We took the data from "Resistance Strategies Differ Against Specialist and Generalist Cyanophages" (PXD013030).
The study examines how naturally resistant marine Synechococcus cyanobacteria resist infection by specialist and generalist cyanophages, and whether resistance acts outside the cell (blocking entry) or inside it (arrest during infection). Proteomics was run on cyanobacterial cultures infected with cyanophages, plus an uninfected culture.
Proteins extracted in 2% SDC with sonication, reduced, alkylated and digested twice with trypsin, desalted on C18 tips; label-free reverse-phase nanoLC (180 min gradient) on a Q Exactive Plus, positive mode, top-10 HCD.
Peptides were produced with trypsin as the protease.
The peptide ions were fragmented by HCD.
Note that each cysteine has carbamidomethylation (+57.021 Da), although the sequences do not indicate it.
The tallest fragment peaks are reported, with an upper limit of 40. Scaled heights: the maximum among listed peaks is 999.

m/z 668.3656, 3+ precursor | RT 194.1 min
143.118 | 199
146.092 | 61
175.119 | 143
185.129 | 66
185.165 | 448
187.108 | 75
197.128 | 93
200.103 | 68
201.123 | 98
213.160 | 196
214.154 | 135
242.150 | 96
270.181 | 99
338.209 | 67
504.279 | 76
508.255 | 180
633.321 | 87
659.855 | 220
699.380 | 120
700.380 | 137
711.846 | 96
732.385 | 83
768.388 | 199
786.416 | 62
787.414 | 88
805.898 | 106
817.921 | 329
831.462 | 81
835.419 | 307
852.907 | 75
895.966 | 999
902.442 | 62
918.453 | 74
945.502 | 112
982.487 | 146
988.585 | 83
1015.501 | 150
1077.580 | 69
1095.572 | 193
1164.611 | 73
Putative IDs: no peptide assigned
Precursor neutral mass: 2002.075 Da